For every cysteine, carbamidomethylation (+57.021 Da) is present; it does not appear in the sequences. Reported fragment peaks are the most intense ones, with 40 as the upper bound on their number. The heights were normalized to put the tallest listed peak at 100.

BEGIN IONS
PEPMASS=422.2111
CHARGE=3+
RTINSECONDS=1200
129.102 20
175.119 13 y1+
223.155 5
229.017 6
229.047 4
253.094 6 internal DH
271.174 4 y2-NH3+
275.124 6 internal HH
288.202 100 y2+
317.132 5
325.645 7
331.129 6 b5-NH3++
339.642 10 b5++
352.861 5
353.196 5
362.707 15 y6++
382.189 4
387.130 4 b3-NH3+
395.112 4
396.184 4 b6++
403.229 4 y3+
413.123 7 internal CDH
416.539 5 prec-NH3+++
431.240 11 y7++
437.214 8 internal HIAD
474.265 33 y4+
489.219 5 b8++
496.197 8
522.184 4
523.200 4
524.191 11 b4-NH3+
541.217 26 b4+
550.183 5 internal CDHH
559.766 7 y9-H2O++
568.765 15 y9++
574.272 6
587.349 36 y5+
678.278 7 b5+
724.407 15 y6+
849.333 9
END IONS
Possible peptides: {"KCDHHIADLR": "secure"}
Molecular formula: C52H85N19O16S
Precursor error: -2.2 ppm
Cleavages seen: 8 of 9
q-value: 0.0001
Protein match: Growth arrest-specific protein 7 (GAS7, O60861)
Protein positions: 317-326
Protein's organism: Homo sapiens
Neutral mass: 1263.611 Da

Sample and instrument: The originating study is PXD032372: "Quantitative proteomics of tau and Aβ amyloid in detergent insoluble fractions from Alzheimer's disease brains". Origin (species): Homo sapiens. Sarkosyl-insoluble pellets from frontal cortex of Alzheimer's disease brains were analysed by quantitative proteomics to measure amyloid-beta and tau peptides and their modifications. All runs are from AD brains; there is no control group. The sample: material: frontal cortex; clinical group: Alzheimer's disease. The proteins underwent Lys-N digestion. Instrument: Orbitrap Eclipse; fragmentation: HCD.